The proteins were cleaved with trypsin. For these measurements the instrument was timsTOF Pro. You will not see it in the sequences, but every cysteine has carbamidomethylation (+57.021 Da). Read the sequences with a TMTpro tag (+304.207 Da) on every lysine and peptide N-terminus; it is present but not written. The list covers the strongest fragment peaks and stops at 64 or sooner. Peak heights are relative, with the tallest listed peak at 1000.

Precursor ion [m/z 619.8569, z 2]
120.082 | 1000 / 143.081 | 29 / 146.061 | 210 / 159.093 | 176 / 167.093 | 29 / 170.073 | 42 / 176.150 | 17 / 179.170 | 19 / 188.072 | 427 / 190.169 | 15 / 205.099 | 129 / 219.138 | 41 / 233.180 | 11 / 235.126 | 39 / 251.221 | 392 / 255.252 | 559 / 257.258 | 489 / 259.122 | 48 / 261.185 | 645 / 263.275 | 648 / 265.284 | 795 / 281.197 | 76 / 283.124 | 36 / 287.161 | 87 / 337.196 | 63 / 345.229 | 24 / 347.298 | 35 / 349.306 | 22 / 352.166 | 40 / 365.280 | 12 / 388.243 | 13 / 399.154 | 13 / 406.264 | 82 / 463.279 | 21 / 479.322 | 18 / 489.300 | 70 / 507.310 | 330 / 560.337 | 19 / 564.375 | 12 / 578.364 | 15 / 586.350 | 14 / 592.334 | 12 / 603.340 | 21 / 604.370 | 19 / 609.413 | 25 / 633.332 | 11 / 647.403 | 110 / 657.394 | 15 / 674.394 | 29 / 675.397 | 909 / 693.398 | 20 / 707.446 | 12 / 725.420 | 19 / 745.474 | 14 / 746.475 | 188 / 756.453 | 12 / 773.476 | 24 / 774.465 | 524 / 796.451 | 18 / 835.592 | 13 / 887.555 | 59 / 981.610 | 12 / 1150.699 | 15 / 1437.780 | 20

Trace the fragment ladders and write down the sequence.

Precursor m/z 619.8569, charge 2+, neutral mass 1237.699 Da.

b fragments, read from the N-terminus, starting with one proton (1.007):
b1 406.264: +405.257 = T with the terminal +304.21
b2 507.310: +101.046 = T
b3 604.370: +97.060 = P
b4 675.397: +71.027 = A
b5 774.465: +99.068 = V
b6 887.555: +113.090 = L/I
Final b -> MH+ less water: 333.14 = a gap that may be F + W (this step gives no order)

Combined: TTPAVL[gap 333.14]. These steps give only the mass of each gap. Leu and Ile weigh the same, so both are written L.

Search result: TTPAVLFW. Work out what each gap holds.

The gap of 333.14 is FW, calculated 333.148.
Whole peptide: calculated 1237.703 Da, measured 1237.699.

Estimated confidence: almost certain, 99%
Annotation: 120.082 is F immonium; 159.093 is W immonium; 205.099 is y1; 352.166 is y2; 406.264 is b1; 479.322 is a2; 489.300 is b2-H2O; 507.310 is b2; 586.350 is b3-H2O; 604.370 is b3; 647.403 is a4; 657.394 is b4-H2O; 675.397 is b4; 746.475 is a5; 756.453 is b5-H2O; 774.465 is b5; 887.555 is b6